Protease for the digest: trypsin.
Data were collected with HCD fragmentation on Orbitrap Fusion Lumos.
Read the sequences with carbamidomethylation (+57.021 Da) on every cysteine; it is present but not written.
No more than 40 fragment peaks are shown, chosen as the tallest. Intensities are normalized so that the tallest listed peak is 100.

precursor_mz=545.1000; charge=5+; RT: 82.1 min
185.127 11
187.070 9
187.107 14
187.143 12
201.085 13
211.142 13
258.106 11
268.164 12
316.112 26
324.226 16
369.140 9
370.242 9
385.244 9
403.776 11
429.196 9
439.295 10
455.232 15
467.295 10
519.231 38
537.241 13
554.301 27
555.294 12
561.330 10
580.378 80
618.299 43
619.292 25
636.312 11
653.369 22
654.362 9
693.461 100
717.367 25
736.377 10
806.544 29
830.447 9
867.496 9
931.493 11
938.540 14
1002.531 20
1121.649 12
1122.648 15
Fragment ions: none
Best match: unknown
Observed mass: 2720.464 Da